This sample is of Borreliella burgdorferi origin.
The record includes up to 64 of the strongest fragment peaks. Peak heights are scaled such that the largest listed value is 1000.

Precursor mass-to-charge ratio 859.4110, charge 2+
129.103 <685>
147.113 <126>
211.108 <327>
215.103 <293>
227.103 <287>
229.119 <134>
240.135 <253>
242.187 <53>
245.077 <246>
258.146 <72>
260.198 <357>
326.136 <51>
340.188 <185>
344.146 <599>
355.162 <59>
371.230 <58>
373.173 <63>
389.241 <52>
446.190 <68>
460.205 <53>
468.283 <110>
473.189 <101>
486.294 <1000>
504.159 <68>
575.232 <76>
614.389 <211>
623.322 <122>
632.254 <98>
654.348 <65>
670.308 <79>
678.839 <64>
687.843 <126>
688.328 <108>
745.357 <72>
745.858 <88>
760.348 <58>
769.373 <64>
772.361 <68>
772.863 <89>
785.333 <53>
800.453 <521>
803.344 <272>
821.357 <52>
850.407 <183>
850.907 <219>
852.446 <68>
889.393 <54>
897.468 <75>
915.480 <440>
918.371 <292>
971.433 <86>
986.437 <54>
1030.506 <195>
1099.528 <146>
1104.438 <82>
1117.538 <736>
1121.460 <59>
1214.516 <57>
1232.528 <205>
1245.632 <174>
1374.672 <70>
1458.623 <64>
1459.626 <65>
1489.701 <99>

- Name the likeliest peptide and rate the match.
  [+42.0106]-SVDEKSDN[+0.9840]GEKPEIK [confident]

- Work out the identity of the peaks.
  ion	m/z
y1-H2O	129.103
y1	147.113
b2-H2O	211.108
int VD	215.103
int PE	227.103
b2	229.119
int EK-H2O	240.135
y2-H2O	242.187
int DE	245.077
int EK	258.146
y2	260.198
b3-H2O	326.136
int PEI	340.188
b3	344.146
int DEK-H2O	355.162
y3-H2O	371.230
int DEK	373.173
y3	389.241
int KSDN[+0.9840]	446.190
int DEKS	460.205
y4-H2O	468.283
b4	473.189
y4	486.294
y5	614.389
y11(2+)	623.322
b6-H2O	670.308
y12-H2O(2+)	678.839
y12(2+)	687.843
y13(2+)	745.357
y13(2+) iso1	745.858
b7-H2O	785.333
y7	800.453
b7	803.344
precursor-H2O(2+)	850.407
precursor-H2O(2+) iso1	850.907
y8-H2O	897.468
y8	915.480
b8	918.371
y9	1030.506
y10-H2O	1099.528
b10	1104.438
y10	1117.538
b11-H2O	1214.516
b11	1232.528
y11	1245.632
y12	1374.672
b13	1458.623
b13 iso1	1459.626
y13	1489.701